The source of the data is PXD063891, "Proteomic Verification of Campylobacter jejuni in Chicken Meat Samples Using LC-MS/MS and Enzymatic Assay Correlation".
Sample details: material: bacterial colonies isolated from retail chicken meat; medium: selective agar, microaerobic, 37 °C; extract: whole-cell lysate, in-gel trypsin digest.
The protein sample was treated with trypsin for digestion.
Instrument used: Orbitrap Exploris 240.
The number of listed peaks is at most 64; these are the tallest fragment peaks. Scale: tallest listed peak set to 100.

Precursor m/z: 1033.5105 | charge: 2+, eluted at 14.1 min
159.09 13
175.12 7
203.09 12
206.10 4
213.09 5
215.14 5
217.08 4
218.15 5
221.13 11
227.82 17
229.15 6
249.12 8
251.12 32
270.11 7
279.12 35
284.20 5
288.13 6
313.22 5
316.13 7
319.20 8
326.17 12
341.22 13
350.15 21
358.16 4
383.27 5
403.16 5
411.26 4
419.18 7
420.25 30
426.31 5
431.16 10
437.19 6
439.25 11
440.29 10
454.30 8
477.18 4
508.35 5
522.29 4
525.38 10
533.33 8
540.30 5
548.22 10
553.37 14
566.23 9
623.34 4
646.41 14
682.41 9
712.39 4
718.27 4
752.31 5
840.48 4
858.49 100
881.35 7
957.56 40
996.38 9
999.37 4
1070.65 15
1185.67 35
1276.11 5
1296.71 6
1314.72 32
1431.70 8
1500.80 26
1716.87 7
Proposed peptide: MFASEWEDIVPDLITTAK (secure)
PTMs: none
Share of listed intensity explained: 73%
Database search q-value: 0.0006
Observed mass: 2065.006 Da
Stretches of unproven order: M1-F2, P11-D12, A17-K18
Annotation: 159.09 [immonium W], 213.09 [internal-PD], 215.14 [internal-IT], 217.08 [internal-SE], 218.15 [y2], 251.12 [a2], 279.12 [b2], 288.13 [internal-EW-CO], 316.13 [internal-EW], 319.20 [y3], 326.17 [internal-PDL], 350.15 [b3], 358.16 [internal-EDI], 403.16 [internal-SEW], 419.18 [b4-H2O], 420.25 [y4], 431.16 [internal-WED], 437.19 [b4], 439.25 [internal-PDLI], 533.33 [y5], 540.30 [internal-PDLIT], 548.22 [b5-H2O], 566.23 [b5], 646.41 [y6], 752.31 [b6], 840.48 [y8-H2O], 858.49 [y8], 881.35 [b7], 957.56 [y9], 996.38 [b8], 1070.65 [y10], 1185.67 [y11], 1296.71 [y12-H2O], 1314.72 [y12], 1500.80 [y13], 1716.87 [y15]